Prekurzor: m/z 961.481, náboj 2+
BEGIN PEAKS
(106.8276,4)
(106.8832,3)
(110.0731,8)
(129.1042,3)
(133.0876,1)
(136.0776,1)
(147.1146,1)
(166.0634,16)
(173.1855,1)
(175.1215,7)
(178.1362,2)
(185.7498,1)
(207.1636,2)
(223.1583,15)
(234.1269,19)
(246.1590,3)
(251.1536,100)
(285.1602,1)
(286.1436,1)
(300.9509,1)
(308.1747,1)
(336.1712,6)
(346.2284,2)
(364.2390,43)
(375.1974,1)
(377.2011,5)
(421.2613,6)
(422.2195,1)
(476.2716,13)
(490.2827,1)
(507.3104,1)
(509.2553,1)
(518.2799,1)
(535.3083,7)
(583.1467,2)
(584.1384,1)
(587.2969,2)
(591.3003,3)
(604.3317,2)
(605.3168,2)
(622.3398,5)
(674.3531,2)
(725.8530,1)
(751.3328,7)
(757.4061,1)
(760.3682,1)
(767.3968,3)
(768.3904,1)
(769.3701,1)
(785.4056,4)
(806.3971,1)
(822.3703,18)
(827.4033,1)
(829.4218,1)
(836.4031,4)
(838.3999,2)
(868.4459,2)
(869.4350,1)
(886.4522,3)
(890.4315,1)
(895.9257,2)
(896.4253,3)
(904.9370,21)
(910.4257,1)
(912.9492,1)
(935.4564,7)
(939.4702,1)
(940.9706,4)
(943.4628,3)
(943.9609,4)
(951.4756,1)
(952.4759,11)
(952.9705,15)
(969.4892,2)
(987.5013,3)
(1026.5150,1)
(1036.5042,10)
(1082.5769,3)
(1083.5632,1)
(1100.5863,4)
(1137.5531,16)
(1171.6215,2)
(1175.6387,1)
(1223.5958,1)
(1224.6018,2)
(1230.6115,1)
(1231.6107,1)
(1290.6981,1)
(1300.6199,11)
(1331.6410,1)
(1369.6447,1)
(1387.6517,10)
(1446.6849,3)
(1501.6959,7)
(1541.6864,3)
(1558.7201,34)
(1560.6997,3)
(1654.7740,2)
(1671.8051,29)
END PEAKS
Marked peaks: 175.1215 is y1+, 246.1590 is y2+, 377.2011 is y3+, 476.2716 is y4+, 591.3003 is y5+, 751.3328 is y6+, 822.3703 is y7+, 935.4564 is y8+, 1036.5042 is y9+, 1137.5531 is y10+, 1300.6199 is y11+, 1387.6517 is y12+, 1501.6959 is y13+, 1558.7201 is y14+, 1671.8051 is y15+, 836.4031 is y15++, 904.9370 is y16++, 251.1536 is b2+, 364.2390 is b3+, 421.2613 is b4+, 535.3083 is b5+, 622.3398 is b6+, 785.4056 is b7+, 886.4522 is b8+, 987.5013 is b9+, 1100.5863 is b10+, 1171.6215 is b11+, 1446.6849 is b13+, 1369.6447 is y12-H2O+, 1541.6864 is y14-NH3+, 1654.7740 is y15-NH3+, 827.4033 is y15-H2O++, 895.9257 is y16-H2O++, 896.4253 is y16-NH3++, 346.2284 is b3-H2O+, 518.2799 is b5-NH3+, 604.3317 is b6-H2O+, 605.3168 is b6-NH3+, 767.3968 is b7-H2O+, 868.4459 is b8-H2O+, 969.4892 is b9-H2O+, 1082.5769 is b10-H2O+, 1083.5632 is b10-NH3+, 223.1583 is a2+, 507.3104 is a5+, 757.4061 is a7+, 952.4759 is precursor-H2O++, 952.9705 is precursor-NH3++, 285.1602 is int. IGN, 308.1747 is int. HIG, 422.2195 is int. HIGN, 110.0731 is imm(H), 136.0776 is imm(Y)
Plausible peptides:
1. LHIGNSYTTIAC(+57.02)DVMAR, 99%
Mods: carbamidomethylation on C12; Molecular formula: C81H132N24O26S2; Intensity explained: 81%; Backbone bonds with an ion: 16 of 16; Precursor neutral mass: 1920.947 Da; Order not shown by the fragments: none

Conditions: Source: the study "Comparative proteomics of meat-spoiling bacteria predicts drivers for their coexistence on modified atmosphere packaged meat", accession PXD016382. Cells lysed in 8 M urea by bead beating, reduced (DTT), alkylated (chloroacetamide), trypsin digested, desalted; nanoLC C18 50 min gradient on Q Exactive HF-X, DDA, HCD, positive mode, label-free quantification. Experimental condition: material: bacterial cells; medium: meat simulation medium; time: exponential growth phase. The proteins had been digested by trypsin. The mass spectrometer used was Q Exactive HF-X, with HCD as the fragmentation method.